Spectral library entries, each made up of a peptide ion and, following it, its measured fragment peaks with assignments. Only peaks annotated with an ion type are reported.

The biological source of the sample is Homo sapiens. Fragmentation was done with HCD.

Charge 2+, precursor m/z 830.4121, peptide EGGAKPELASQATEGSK
129.102	76	y1-H2O
130.086	2	y1-NH3
147.112	3	y1
169.060	3	b2-H2O
200.139	10	internal-AK
216.097	2	a3
216.133	1	y2-H2O
227.102	3	internal-PE
234.144	3	y2
244.092	12	b3
257.161	1	internal-GAK
287.134	10	a4
291.165	20	y3
297.118	3	b4-H2O
315.129	19	b4
340.184	6	internal-PEL
411.223	2	internal-PELA
420.208	3	y4
425.212	3	b5-H2O
443.223	6	b5
521.253	10	y5
592.290	9	y6
651.314	2	b7-H2O
673.352	10	y13++
703.321	2	y7-NH3
720.352	2	y7
765.890	3	y16++
782.402	5	b8
807.389	11	y8
821.403	47	precursor-H2O++
835.440	2	b9-H2O
853.445	3	b9
878.415	9	y9
940.460	2	b10
991.501	10	y10
1120.554	6	y11
1139.572	2	b12
1199.585	2	y12-H2O
1200.594	3	y12-H2O isotope
1217.599	100	y12
Match probability: 0.99

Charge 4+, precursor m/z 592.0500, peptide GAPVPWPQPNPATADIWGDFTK
120.082	23	imm(F)
129.067	7	b2
129.103	9	y1-H2O
130.087	5	y1-NH3
141.103	6	internal-AP-CO
147.113	16	y1
159.092	94	imm(W)
169.097	7	internal-AP
169.134	71	internal-PV-CO
173.093	7	internal-AT
197.129	20	internal-PV
212.104	53	internal-PN
226.119	100	b3
248.161	20	y2
252.135	20	internal-PAT-H2O
270.146	5	internal-PAT
284.140	75	y5++
288.120	16	internal-TAD
294.182	6	internal-PVP
297.193	19	a4
325.188	19	b4
359.137	5	internal-WGD
368.670	47	y6-NH3++
395.231	27	y3
412.199	17	internal-WPQ
437.216	21	internal-PQPN
456.212	33	internal-PATAD
480.262	29	internal-PVPW
509.255	30	internal-PWPQ
567.279	96	y5
705.372	13	b7
720.350	22	internal-PWPQPN
753.359	94	y6
866.445	6	y7
981.474	6	y8
Match probability: 0.99